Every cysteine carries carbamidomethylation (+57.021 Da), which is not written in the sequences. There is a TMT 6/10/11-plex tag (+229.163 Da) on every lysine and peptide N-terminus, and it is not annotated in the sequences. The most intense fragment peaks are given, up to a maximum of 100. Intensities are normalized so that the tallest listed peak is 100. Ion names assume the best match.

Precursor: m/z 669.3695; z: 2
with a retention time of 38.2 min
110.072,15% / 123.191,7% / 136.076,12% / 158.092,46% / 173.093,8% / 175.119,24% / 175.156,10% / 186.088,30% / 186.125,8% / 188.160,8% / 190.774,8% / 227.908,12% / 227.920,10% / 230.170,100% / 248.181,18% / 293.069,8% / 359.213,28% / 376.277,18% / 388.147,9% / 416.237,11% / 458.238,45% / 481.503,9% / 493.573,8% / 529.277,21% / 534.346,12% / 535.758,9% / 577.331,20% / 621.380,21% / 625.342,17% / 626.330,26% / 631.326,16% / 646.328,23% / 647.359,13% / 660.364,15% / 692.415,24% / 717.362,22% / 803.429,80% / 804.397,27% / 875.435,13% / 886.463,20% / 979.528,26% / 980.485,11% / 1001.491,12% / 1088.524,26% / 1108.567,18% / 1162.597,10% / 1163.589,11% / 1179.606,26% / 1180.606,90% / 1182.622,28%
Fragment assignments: 376.28 [y(1) +K], 534.35 [y(3) +AS], 621.38 [y(4) +S], 692.42 [y(5) +A], 979.53 [y(8) +GTE], 359.21 [b(1) +E], 416.24 [b(2) +G], 646.33 [b(4) +TE], 717.36 [b(5) +A], 804.40 [b(6) +S], 875.44 [b(7) +A], 660.36 [precursor-H2O²⁺], 230.17 [intact tag]
Sequences that fit:
#1 EGTEASASK (0.99)
Formula: C50[13C]8H98N12[15N]2O21
Calculated monoisotopic mass: 1336.7240 Da
Matched intensity: 31%
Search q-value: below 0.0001
Organism: Homo sapiens
Neutral mass: 1336.724 Da

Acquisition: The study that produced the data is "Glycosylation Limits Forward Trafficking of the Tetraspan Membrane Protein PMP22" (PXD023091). The biological material was derived from Homo sapiens. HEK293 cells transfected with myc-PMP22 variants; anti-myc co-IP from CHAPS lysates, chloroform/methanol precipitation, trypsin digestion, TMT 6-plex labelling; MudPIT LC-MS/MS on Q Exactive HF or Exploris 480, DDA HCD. Protease for the digest: trypsin. Peptide fragmentation: HCD.